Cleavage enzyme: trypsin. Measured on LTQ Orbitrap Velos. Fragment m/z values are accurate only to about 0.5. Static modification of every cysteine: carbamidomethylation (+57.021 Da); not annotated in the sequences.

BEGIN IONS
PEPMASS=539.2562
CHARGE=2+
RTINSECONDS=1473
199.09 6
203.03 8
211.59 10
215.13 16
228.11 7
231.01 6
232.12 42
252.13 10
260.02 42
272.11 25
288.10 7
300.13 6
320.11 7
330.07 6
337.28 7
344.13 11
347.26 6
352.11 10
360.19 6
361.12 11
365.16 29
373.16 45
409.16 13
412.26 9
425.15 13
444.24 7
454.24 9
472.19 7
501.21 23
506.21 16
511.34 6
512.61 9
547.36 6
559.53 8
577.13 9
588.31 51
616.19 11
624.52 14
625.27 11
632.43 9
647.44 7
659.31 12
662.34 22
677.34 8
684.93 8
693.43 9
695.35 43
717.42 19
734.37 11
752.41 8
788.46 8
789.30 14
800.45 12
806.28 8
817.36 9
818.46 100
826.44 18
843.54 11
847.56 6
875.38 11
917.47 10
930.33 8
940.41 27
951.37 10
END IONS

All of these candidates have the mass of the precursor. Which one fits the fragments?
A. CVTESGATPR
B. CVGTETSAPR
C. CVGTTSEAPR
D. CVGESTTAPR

Candidate A, CVTESGATPR.

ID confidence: 0.99
Identified fragments: y2 = 272.11; y3 = 373.16; y4 = 444.24; y5 = 501.21; y6 = 588.31; y7 = 717.42; y8 = 818.46; y9 = 917.47; b2 = 260.02; b3 = 361.12; b5 = 577.13; b8 = 806.28; b4-H2O = 472.19; b6-H2O = 616.19; a2 = 232.12; a9 = 875.38